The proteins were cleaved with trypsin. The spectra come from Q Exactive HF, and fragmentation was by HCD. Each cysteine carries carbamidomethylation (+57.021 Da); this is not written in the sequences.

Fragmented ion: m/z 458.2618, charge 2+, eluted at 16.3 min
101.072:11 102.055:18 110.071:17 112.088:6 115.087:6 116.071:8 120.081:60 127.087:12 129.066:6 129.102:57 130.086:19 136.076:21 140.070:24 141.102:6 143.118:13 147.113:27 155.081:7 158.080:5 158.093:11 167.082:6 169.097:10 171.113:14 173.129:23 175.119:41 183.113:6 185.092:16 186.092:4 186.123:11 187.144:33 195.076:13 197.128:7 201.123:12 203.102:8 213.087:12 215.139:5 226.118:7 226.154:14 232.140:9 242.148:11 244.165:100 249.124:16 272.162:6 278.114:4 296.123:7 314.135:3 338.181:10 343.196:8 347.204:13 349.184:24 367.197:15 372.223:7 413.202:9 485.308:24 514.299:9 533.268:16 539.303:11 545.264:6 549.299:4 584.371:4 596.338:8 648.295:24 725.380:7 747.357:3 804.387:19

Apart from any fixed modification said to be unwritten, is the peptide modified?
No modifications to list.

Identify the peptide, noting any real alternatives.
ETTVAAVPK
Estimated confidence: 0.99

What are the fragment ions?
147.113 is y1; 244.165 is y2; 485.308 is y5; 584.371 is y6; 129.102 is y1-H2O; 130.086 is y1-NH3; 226.154 is y2-H2O; 213.087 is b2-H2O; 314.135 is b3-H2O; 413.202 is b4-H2O; 102.055 is a1; 203.102 is a2; 242.148 is internal-VAA; 272.162 is internal-TVA; 343.196 is internal-TVAA

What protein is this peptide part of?
Pyruvate kinase (PK1, Q2TSX0), residues 138 to 146; it is shared, with other genes numbering 1.

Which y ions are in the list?
y1, y2, y5 and y6.

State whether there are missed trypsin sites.
Count: 0.